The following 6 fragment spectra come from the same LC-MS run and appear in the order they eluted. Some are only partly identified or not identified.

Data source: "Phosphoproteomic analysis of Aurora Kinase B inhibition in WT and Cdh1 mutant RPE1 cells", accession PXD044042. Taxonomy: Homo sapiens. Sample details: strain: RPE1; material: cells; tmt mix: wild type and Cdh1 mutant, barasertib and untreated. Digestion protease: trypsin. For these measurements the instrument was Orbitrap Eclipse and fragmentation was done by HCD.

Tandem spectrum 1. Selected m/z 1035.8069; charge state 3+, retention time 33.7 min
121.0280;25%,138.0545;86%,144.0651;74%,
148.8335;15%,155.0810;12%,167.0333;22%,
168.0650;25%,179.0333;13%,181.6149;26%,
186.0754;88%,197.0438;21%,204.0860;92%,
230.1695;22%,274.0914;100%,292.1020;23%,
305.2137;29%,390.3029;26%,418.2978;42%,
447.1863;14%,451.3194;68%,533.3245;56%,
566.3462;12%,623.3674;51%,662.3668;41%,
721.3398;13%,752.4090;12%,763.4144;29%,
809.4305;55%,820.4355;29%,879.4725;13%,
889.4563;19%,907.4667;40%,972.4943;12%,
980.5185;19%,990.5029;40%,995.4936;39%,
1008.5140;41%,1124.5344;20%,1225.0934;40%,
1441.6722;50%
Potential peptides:
1) [TMTpro]-IDETGSTPGYEGEGEGDK[TMTpro] with O-linked sugar of composition HexNAc1Hex1NeuAc1 (+656.228 Da); the site is not settled (fairly high, 90%)
Measured neutral mass: 3104.399 Da
Marked peaks: 138.0545 HexNAc fragment oxonium, 144.0651 HexNAc fragment oxonium, 155.0810 internal PG, 168.0650 HexNAc-2H2O oxonium, 186.0754 HexNAc-H2O oxonium, 204.0860 HexNAc oxonium, 274.0914 NeuAc-H2O oxonium, 292.1020 NeuAc oxonium, 305.2137 tag ion, 390.3029 a1, 418.2978 b1, 447.1863 internal PGYE, 451.3194 y1, 533.3245 b2, 566.3462 y2, 623.3674 y3, 662.3668 b3, 721.3398 y11^2, 752.4090 y4, 763.4144 b4, 809.4305 y5, 820.4355 b5, 879.4725 a6, 889.4563 b6-H2O, 907.4667 b6, 980.5185 a7, 990.5029 b7-H2O, 995.4936 y7, 1008.5140 b7, 1124.5344 y8, 1225.0934 Y0^2, 1441.6722 y11

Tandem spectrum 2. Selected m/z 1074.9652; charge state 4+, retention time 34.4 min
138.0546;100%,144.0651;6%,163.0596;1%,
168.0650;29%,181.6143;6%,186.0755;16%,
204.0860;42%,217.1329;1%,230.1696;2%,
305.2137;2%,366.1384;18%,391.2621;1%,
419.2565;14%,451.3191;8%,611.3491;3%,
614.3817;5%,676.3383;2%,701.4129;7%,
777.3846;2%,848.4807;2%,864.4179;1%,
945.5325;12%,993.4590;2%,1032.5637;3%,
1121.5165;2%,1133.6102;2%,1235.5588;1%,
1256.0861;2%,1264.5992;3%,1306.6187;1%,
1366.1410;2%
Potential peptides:
1) [TMTpro]-NPC[Carbamidomethyl]TSEQNC[Carbamidomethyl]TSPFSYK[TMTpro] plus an N-glycan near 1769 Da; its composition is open (fairly high, 90%)
Measured neutral mass: 4295.832 Da
Marked peaks: 138.0546 HexNAc fragment oxonium, 144.0651 HexNAc fragment oxonium, 168.0650 HexNAc-2H2O oxonium, 186.0755 HexNAc-H2O oxonium, 204.0860 HexNAc oxonium, 305.2137 tag ion, 366.1384 HexHexNAc oxonium, 391.2621 a1, 419.2565 b1, 451.3191 y1, 614.3817 y2, 676.3383 b3, 701.4129 y3, 777.3846 b4, 848.4807 y4, 864.4179 b5, 945.5325 y5, 993.4590 b6, 1032.5637 y6, 1121.5165 b7, 1133.6102 y7, 1235.5588 b8, 1264.5992 Y0^2, 1366.1410 Y1^2

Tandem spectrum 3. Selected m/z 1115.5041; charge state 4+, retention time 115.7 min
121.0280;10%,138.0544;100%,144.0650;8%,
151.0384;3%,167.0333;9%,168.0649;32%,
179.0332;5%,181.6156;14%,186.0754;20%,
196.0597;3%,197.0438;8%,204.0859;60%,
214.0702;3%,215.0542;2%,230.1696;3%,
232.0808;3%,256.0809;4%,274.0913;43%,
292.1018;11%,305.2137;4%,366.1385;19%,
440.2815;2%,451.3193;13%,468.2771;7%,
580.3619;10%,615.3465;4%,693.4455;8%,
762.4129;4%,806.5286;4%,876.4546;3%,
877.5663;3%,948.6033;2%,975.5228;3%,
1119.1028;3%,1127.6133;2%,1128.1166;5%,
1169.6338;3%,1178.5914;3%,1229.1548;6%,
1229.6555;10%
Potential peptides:
1) [TMTpro]-YFFN[Glycan:HexNAc4Hex5NeuAc2]VSDEAALLEK[TMTpro] (fairly high, 90%)
Theoretical neutral mass: 4457.9903 Da | Measured neutral mass: 4457.987 Da
Marked peaks: 138.0544 HexNAc fragment oxonium, 144.0650 HexNAc fragment oxonium, 168.0649 HexNAc-2H2O oxonium, 186.0754 HexNAc-H2O oxonium, 204.0859 HexNAc oxonium, 274.0913 NeuAc-H2O oxonium, 292.1018 NeuAc oxonium, 305.2137 tag ion, 366.1385 HexHexNAc oxonium, 440.2815 a1, 451.3193 y1, 468.2771 b1, 580.3619 y2, 615.3465 b2, 693.4455 y3, 762.4129 b3, 806.5286 y4, 876.4546 b4, 877.5663 y5, 948.6033 y6, 975.5228 b5, 1127.6133 Y0^2, 1128.1166 Y0^2+i, 1229.1548 Y1^2, 1229.6555 Y1^2+i

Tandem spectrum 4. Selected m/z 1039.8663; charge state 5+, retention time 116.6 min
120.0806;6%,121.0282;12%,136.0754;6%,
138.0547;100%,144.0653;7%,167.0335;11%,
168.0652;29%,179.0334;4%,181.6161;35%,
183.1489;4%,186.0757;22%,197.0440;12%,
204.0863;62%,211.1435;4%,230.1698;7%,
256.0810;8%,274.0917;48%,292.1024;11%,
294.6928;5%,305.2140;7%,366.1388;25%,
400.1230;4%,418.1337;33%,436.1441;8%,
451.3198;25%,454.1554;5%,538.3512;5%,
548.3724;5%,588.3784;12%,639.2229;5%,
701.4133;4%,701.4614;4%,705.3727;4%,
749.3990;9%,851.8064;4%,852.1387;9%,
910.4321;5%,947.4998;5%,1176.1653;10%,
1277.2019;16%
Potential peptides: not identified
Measured neutral mass: 5194.295 Da

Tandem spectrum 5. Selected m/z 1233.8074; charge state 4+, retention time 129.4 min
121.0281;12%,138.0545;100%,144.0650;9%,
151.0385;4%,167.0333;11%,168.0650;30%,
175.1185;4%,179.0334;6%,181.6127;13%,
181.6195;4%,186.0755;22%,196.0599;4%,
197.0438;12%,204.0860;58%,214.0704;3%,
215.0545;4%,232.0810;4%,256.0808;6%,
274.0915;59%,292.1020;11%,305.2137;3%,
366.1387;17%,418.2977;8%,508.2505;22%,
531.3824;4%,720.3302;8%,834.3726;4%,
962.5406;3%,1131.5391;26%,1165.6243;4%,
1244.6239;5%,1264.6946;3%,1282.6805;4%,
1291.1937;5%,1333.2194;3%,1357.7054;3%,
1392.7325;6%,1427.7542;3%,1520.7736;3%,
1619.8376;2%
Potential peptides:
1) [TMTpro]-LLNTTDVYLLPSLNPDGFER, glycosylated (about 2351 Da of glycan, composition uncertain) (fairly high, 90%)
Measured neutral mass: 4931.200 Da
Marked peaks: 138.0545 HexNAc fragment oxonium, 144.0650 HexNAc fragment oxonium, 168.0650 HexNAc-2H2O oxonium, 175.1185 y1, 186.0755 HexNAc-H2O oxonium, 204.0860 HexNAc oxonium, 305.2137 tag ion, 366.1387 HexHexNAc oxonium, 418.2977 b1, 508.2505 y4, 531.3824 b2, 720.3302 y6, 834.3726 y7, 962.5406 b6, 1131.5391 y10, 1244.6239 y11, 1291.1937 Y0^2, 1357.7054 y12, 1392.7325 Y1^2, 1520.7736 y13, 1619.8376 y14

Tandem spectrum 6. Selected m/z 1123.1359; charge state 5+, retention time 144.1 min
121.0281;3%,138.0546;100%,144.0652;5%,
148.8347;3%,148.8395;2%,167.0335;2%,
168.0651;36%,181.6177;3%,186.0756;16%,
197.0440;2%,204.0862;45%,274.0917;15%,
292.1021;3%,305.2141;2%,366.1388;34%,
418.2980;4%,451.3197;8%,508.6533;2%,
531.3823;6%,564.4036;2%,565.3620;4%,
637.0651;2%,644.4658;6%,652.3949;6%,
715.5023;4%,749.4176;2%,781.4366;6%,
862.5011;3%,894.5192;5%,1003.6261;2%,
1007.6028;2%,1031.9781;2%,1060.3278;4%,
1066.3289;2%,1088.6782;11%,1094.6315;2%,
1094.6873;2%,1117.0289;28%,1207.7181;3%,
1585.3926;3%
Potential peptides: no reliable match
Measured neutral mass: 5610.643 Da